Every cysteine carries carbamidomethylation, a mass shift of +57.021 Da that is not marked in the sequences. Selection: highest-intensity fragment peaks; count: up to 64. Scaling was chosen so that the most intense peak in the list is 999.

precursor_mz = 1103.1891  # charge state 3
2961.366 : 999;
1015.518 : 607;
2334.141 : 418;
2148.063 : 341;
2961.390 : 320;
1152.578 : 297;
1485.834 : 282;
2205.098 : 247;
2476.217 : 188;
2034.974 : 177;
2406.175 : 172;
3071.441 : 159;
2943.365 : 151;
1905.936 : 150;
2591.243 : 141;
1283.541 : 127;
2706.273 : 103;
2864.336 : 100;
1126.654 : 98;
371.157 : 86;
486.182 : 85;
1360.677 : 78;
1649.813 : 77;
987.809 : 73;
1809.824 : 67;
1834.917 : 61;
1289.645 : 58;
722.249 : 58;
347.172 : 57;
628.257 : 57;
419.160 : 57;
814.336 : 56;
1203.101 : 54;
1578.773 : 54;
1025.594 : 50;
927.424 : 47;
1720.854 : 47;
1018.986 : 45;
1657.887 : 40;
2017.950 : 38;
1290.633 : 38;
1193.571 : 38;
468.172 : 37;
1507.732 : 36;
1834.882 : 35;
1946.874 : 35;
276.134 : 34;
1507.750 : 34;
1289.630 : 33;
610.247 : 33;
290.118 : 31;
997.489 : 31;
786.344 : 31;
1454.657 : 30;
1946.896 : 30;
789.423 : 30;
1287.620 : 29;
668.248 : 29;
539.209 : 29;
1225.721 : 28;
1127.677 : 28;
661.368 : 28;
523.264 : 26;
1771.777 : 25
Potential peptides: {"AFQPGTDDAAWLEANAAAFAHHPEQGSLTQR": "99%"}
Mods: none
Precursor mass error: +0.4 ppm
Matched intensity: 58%
Source protein: Mycothiol acetyltransferase (mshD2, A0ABY3Z5N6)
Protein positions: 176-206
Precursor neutral mass: 3306.545 Da
Order taken from the database: A1-Q3, G5-T6, P23-E24, G26-R31
Peak labels: 276.134 = int FQ; 347.172 = b3; 371.157 = int PGTD; 486.182 = int PGTDD; 661.368 = y6; 789.423 = y7; 814.336 = b8-H2O; 987.809 = y28³⁺; 1015.518 = y9; 1152.578 = y10; 1203.101 = y22²⁺; 1287.620 = y24-NH3²⁺; 1289.630 = y11; 1290.633 = y11 iso1; 1360.677 = y12; 1507.732 = y13; 1578.773 = y14; 1649.813 = y15; 1720.854 = y16; 1834.882 = y17; 1905.936 = y18; 2017.950 = y19-NH3; 2034.974 = y19; 2148.063 = y20; 2334.141 = y21; 2476.217 = y23; 2591.243 = y24; 2706.273 = y25; 2864.336 = y27; 2943.365 = y28-H2O; 2961.390 = y28; 3071.441 = y29-H2O

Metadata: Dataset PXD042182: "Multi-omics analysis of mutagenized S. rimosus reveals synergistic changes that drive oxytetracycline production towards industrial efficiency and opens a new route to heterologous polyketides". The sample was taken from Streptomyces rimosus subsp. rimosus. Sample details: material: cells. Peptides were produced with trypsin as the protease. The instrument in this experiment was Q Exactive HF. Note that fragments of known charge are reported as if singly charged.